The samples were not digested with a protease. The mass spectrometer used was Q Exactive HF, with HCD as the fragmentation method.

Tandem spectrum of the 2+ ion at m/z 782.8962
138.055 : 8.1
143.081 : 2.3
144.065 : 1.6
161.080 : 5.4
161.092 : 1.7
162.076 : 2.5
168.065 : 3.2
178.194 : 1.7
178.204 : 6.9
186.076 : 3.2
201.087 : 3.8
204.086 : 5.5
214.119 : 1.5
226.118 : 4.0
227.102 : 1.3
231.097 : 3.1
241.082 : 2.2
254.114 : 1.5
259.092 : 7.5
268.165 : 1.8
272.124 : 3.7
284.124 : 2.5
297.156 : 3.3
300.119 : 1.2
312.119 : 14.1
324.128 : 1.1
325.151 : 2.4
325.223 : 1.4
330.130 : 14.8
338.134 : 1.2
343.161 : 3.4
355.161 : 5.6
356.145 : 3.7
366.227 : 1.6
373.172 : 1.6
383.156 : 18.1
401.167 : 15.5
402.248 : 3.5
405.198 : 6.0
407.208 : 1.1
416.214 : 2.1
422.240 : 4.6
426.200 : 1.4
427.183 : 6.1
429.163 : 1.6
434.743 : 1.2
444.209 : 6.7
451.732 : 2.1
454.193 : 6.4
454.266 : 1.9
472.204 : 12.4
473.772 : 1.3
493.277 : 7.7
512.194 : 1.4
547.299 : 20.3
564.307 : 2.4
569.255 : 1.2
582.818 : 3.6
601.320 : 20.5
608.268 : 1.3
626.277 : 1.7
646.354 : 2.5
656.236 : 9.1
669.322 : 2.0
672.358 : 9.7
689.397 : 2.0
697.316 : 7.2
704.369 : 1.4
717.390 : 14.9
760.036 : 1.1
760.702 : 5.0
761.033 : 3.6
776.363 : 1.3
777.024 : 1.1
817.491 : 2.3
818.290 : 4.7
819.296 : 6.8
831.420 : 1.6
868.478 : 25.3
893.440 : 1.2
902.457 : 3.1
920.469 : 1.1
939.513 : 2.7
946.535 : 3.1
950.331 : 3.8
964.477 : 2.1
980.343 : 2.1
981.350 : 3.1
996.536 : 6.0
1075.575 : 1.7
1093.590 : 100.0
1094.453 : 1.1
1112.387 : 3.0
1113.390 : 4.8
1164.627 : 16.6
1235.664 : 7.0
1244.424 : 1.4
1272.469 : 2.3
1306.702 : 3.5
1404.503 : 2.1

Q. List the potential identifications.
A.
1. EEAAAPGAPVAPVKEE (99%)

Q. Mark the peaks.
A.
  405.20 y3+ +KEE
  601.32 y5+ +PV
  672.36 y6+ +A
  868.48 y8+ +PV
  434.74 y8++
  939.51 y9+ +A
  996.54 y10+ +G
  1093.59 y11+ +P
  547.30 y11++
  1164.63 y12+ +A
  582.82 y12++
  1235.66 y13+ +A
  1306.70 y14+ +A
  259.09 b2+ +EE
  330.13 b3+ +A
  401.17 b4+ +A
  472.20 b5+ +A
  569.26 b6+ +P
  626.28 b7+ +G
  697.32 b8+ +A
  893.44 b10+ +PV
  964.48 b11+ +A
  1075.58 y11-H2O+
  241.08 b2-H2O+
  312.12 b3-H2O+
  383.16 b4-H2O+
  454.19 b5-H2O+
  608.27 b7-H2O+
  776.36 b9-H2O+
  231.10 a2+
  373.17 a4+
  444.21 a5+
  669.32 a8+
  143.08 internal AA
  201.09 internal EA
  214.12 internal AAA
  226.12 internal APG
  254.11 internal EAA-H2O
  268.17 internal APV
  272.12 internal EAA
  297.16 internal AAPG
  325.22 internal PVK
  343.16 internal EAAA
  422.24 internal PGAPV
  454.27 internal PVKE
  493.28 internal PGAPVA